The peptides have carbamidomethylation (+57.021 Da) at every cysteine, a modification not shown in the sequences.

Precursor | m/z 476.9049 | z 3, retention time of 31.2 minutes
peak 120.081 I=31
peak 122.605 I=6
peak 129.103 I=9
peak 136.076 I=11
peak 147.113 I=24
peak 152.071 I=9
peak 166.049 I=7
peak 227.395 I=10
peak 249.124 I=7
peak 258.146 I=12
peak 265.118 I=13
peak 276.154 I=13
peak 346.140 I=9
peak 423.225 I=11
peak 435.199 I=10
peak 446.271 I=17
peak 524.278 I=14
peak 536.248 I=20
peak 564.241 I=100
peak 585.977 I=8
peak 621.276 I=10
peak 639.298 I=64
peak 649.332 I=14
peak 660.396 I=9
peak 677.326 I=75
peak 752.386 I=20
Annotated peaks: 147.113 y1 +K, 276.154 y2 +E, 423.225 y3 +F, 524.278 y4 +T, 639.298 y5 +D, 752.386 y6 +I, 435.199 b3 +YRD, 564.241 b4 +E, 677.326 b5 +I, 129.103 y1-H2O, 258.146 y2-H2O, 536.248 a4, 649.332 a5, 249.124 TF internal, 120.081 immonium F, 136.076 immonium Y
Call: YRDEIIDTFEK
Confidence: 99%
Also possible: none in contention
Modifications: none
Bonds covered: 8 of 10
Protein: Integrase (ECs_4534, Q7DB95)
Residues: 119-129
Protein's organism: Escherichia coli
Order taken from the database: Y1-D3

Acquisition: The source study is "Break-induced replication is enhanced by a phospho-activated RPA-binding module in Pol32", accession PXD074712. Species in the dataset: Escherichia coli and Saccharomyces cerevisiae. The sample: material: recombinant Trx-Pol32 RBM (aa 248-264) fusion protein expressed in E. coli; treatment: in vitro kinase reaction with TAP-tagged Cdc5. The proteins underwent trypsin digestion. Mass spectrometer: Orbitrap Exploris 480. Fragmentation method: HCD.